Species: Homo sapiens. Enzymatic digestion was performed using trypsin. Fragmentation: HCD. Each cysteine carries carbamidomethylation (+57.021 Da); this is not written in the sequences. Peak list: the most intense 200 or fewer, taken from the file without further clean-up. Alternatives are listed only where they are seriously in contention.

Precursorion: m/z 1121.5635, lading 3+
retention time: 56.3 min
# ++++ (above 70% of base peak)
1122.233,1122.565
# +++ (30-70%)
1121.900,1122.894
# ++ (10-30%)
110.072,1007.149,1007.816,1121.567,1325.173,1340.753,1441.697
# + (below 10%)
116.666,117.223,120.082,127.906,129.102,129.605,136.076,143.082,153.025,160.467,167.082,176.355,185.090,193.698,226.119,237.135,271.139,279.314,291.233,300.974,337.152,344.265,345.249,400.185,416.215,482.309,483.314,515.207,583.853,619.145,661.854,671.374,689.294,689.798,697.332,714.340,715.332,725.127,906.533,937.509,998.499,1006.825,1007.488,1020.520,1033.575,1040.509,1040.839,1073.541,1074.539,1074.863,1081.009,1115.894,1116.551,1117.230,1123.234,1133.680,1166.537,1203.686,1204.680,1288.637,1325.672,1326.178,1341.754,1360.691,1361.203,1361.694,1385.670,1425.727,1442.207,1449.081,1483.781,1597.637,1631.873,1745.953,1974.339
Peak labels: 1122.233 prec³⁺ 13C2, 1122.565 prec³⁺ 13C3, 1121.900 prec³⁺ 13C, 1121.567 prec³⁺, 110.072 H immonium, 1340.753 y11, 1325.173 y22²⁺, 1361.694 y23²⁺ 13C2, 1341.754 y11 13C, 1361.203 y23²⁺ 13C, 1115.894 prec-NH3³⁺, 714.340 b7, 129.102 y1-H2O, 1325.672 y22²⁺ 13C, 1203.686 y10, 1360.691 y23²⁺, 482.309 y4, 345.249 y3, 1326.178 y22²⁺ 13C2, 136.076 Y immonium, 1033.575 y8, 515.207 b5, 1631.873 y13, 1204.680 y10 13C, 689.798 b13²⁺ 13C, 483.314 y4 13C, 143.082 b2, 689.294 b13²⁺, 271.139 b3, 400.185 b4, 120.082 F immonium
Likeliest peptide: AAQEDKAGNYEEALQLYQHAVQYFLHVVK
How sure: 0.90
Other candidates: none found
Mods: none | Formula: C153H228N40O46 | Monoisotopic mass: 3361.6731 Da | Mass error: -1.3 ppm | Explained intensity: 62% | Backbone bonds with an ion: 13 of 28 | Source protein: Vacuolar protein sorting-associated protein 4B (VPS4B, O75351) | Residues: 18-46 | Protein's organism: Homo sapiens | Order taken from the database: G8-A13, L14-L16, Y17-Q18, A20-V21, Q22-L25, V27-K29